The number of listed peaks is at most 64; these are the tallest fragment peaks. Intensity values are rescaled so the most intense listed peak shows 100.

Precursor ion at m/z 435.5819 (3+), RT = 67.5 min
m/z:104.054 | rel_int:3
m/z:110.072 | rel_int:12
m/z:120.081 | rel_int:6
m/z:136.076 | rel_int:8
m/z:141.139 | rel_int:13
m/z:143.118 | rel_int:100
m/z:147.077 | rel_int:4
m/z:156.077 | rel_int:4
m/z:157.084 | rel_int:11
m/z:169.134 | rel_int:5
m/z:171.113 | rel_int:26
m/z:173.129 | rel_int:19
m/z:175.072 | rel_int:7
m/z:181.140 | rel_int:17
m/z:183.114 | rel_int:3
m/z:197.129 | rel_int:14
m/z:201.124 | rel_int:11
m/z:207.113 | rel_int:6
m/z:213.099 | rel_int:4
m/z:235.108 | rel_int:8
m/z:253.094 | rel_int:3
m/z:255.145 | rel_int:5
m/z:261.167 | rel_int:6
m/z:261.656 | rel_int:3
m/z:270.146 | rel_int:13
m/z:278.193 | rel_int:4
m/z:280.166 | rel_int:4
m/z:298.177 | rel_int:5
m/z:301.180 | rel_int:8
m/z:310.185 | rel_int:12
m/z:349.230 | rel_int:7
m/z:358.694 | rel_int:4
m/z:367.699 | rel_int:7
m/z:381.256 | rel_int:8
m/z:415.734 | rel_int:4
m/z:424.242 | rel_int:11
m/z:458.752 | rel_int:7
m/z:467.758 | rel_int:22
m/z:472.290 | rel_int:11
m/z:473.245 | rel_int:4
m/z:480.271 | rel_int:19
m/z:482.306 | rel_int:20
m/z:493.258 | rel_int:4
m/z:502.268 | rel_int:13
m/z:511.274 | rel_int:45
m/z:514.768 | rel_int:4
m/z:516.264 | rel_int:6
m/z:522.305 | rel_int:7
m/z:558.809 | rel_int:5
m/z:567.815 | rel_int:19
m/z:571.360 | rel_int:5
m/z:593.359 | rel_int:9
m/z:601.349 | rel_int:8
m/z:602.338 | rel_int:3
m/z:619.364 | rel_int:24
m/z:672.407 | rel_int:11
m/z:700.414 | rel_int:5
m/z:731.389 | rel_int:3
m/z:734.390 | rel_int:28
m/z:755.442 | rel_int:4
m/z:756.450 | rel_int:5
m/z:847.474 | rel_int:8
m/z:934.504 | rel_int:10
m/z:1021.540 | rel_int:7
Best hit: GLLSSLDHTSIR(+6.02) - very high
Mods: a heavy SILAC label on R12 | Molecular formula: C49[13C]6H95N17O19 | Calculated monoisotopic mass: 1303.7191 Da | Precursor error: +3.6 ppm | Explained intensity: 68% | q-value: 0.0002 | Source protein: Cytochrome c1, heme protein, mitochondrial (CYC1, P08574) | Residues: 100-111 | Observed mass: 1303.724 Da
Peaks accounted for: y1 = 181.140, y3 = 381.256, y4 = 482.306, y5 = 619.364, y5 2+ = 310.185, y6 = 734.390, y6 2+ = 367.699, y7 = 847.474, y7 2+ = 424.242, y8 = 934.504, y8 2+ = 467.758, y9 = 1021.540, y9 2+ = 511.274, y10 2+ = 567.815, b2 = 171.113, y5-H2O = 601.349, y5-NH3 = 602.338, y5-H2O 2+ = 301.180, y6-H2O 2+ = 358.694, y8-H2O 2+ = 458.752, y9-H2O 2+ = 502.268, y10-H2O 2+ = 558.809, a2 = 143.118, int(SS-CO) = 147.077, int(LS-CO) = 173.129, int(SS) = 175.072, int(LS-H2O) = 183.114, int(LS) = 201.124, int(DH) = 253.094, immonium H = 110.072

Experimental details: Sample origin: Homo sapiens. Sample conditions: strain: SNU-16; material: cells; health: stomach cancer; fraction: fraction 6. Protease for the digest: trypsin. Fragmentation: HCD; instrument: Q Exactive.